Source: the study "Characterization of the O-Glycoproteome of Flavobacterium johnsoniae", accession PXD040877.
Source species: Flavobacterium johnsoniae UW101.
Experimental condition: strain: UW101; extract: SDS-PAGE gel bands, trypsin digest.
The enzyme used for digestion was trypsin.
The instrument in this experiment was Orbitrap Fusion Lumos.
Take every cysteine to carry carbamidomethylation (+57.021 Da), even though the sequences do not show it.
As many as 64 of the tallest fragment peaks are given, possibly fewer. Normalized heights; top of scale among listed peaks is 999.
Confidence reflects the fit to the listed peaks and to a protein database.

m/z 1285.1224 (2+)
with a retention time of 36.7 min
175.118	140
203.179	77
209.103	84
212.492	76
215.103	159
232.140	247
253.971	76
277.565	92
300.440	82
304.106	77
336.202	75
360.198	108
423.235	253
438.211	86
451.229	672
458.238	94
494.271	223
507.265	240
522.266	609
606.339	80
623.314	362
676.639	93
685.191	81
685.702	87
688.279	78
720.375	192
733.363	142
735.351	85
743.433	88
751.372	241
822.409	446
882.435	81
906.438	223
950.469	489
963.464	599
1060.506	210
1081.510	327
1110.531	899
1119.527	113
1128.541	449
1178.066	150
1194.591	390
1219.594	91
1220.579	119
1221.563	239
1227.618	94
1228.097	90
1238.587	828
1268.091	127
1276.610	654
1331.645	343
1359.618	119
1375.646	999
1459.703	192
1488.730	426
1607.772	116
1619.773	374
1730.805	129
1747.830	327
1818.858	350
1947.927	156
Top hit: DVVHATQAQMLHQFGGENVFQGR (99%)
Mods: none | Precursor error: +0.4 ppm | Matched intensity: 86% | Backbone bonds with an ion: 21 of 22 | Taxon: Flavobacterium johnsoniae | Precursor neutral mass: 2568.230 Da
Marked peaks: y1 = 175.118 | y2 = 232.140 | y3 = 360.198 | y4 = 507.265 | y5 = 606.339 | y6 = 720.375 | y8 = 906.438 | y9 = 963.464 | y10 = 1110.531 | y11 = 1238.587 | y12 = 1375.646 | y13 = 1488.730 | y14 = 1619.773 | y15 = 1747.830 | y16 = 1818.858 | y20^2 = 1128.541 | y21^2 = 1178.066 | y22^2 = 1227.618 | b2 = 215.103 | b4 = 451.229 | b5 = 522.266 | b6 = 623.314 | b7 = 751.372 | b8 = 822.409 | b9 = 950.469 | b10 = 1081.510 | b11 = 1194.591 | b12 = 1331.645 | b13 = 1459.703 | y11-H2O = 1220.579 | y11-NH3 = 1221.563 | y15-NH3 = 1730.805 | y20-H2O^2 = 1119.527 | b7-H2O = 733.363 | a4 = 423.235 | a5 = 494.271 | precursor-NH3^2 = 1276.610 | int(HA) = 209.103 | int(VVH) = 336.202 | int(HATQ) = 438.211